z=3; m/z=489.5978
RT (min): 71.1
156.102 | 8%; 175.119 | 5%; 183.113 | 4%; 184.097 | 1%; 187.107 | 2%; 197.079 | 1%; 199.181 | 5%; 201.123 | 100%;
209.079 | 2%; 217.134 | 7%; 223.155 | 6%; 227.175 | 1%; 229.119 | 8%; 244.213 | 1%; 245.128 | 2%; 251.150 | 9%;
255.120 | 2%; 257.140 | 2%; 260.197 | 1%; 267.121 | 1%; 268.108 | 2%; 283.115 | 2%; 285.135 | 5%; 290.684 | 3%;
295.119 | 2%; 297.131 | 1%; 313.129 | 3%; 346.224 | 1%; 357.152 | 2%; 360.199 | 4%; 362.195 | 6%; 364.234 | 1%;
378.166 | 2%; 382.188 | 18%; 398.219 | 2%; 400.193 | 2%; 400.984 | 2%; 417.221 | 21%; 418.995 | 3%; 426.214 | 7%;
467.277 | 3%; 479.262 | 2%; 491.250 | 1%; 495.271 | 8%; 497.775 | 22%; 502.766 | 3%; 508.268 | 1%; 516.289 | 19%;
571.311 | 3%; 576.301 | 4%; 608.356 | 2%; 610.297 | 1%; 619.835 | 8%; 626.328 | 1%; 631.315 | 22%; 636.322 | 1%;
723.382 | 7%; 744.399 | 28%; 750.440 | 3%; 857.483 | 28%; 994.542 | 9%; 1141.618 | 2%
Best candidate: DIPFHLIDVGGQR
How sure: near certain
Close rivals: nothing close
Chemical formula: C66H103N19O19; Theoretical neutral mass: 1465.7678 Da; Mass error: +2.6 ppm; Matched intensity: 84%; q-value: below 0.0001; Protein: G protein alpha subunit, putative (EHI_140350, C4M483); Residues: 178-190; Taxon: Entamoeba histolytica; Neutral mass: 1465.772 Da; Residues whose order the peaks leave open: D1-I2, G11-Q12
Peak annotations:
m/z 175.119: y1
m/z 360.199: y3
m/z 417.221: y4
m/z 516.289: y5
m/z 631.315: y6
m/z 744.399: y7
m/z 857.483: y8
m/z 994.542: y9
m/z 497.775: y9 2+
m/z 1141.618: y10
m/z 571.311: y10 2+
m/z 619.835: y11 2+
m/z 229.119: b2
m/z 610.297: b5
m/z 723.382: b6
m/z 362.195: b6 2+
m/z 400.193: y4-NH3
m/z 201.123: a2
m/z 199.181: internal-LI-CO
m/z 217.134: internal-PF-CO
m/z 223.155: internal-HL-CO
m/z 227.175: internal-LI
m/z 245.128: internal-PF
m/z 251.150: internal-HL
m/z 257.140: internal-FH-CO
m/z 285.135: internal-FH
m/z 364.234: internal-HLI
m/z 382.188: internal-PFH
m/z 398.219: internal-FHL
m/z 479.262: internal-HLID
m/z 495.271: internal-IPFH
m/z 608.356: internal-PFHLI

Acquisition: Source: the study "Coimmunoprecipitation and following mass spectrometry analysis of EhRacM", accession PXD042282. Sample source (organism): Entamoeba histolytica HM-1:IMSS. The study asks which proteins bind the Rho small GTPase EhRacM, a negative regulator of macropinocytosis in Entamoeba histolytica. HA-tagged EhRacM and an empty HA vector (mock) were expressed in trophozoites, crosslinked, and immunoprecipitated with anti-HA. Three independent co-IP pairs were analysed by shotgun proteomics. Experimental condition: strain: HM-1:IMSS; material: trophozoites; genotype: HA-EhRacM overexpression; treatment: DSP crosslinking; medium: BIS medium; extract: anti-HA co-immunoprecipitation eluate. The protease here was trypsin. The data come from Orbitrap Fusion Lumos.